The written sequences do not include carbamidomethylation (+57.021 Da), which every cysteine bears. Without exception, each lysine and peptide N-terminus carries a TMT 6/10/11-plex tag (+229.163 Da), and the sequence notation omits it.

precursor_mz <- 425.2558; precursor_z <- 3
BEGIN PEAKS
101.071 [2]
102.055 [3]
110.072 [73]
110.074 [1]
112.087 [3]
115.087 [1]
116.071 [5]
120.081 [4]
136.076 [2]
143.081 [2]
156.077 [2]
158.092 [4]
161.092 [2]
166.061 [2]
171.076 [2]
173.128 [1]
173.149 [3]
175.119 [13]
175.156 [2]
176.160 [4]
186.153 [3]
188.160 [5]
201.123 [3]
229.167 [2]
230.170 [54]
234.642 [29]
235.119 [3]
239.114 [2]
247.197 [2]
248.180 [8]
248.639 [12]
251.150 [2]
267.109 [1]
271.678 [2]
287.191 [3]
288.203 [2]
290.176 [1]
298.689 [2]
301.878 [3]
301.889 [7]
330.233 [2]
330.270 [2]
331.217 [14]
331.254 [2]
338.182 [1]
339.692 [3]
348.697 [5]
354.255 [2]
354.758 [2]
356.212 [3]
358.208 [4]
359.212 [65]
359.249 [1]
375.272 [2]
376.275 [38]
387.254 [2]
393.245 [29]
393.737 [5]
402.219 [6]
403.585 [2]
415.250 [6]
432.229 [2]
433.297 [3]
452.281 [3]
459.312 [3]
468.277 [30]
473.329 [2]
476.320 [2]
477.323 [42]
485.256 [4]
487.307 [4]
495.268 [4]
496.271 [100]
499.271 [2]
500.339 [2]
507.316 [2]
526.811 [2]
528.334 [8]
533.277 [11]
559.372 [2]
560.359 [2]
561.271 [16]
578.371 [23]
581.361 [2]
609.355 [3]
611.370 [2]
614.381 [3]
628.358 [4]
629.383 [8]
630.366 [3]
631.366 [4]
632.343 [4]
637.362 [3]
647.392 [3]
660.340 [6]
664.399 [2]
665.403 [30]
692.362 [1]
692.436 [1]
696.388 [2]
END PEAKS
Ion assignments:
376.275,y1
477.323,y2
578.371,y3
665.403,y4
359.212,b1
496.271,b2
248.639,b2^2+
609.355,b3
696.388,b4
348.697,b4^2+
359.249,y1-17
459.312,y2-18
560.359,y3-18
647.392,y4-18
339.692,b4-18^2+
331.217,a1
468.277,a2
581.361,a3
173.128,int IS-28
201.123,int IS
251.150,int HI
338.182,int HIS
102.055,imm(E)
110.072,imm(H)
230.170,intact tag
Best hit: EHISTTK
Confidence: secure
Monoisotopic mass: 1272.7443 Da
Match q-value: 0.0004
Protein: Titin (Ttn, A2ASS6)
Position in protein: 740-746
Measured neutral mass: 1272.746 Da
Order taken from the database: none

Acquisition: Origin (species): Mus musculus. The sample: material: heart; mixed conditions: sexes and strains or genotypes in one TMT set; fraction: 3. The digest was prepared with trypsin. Fragmentation was carried out by HCD, with Q Exactive HF as the instrument.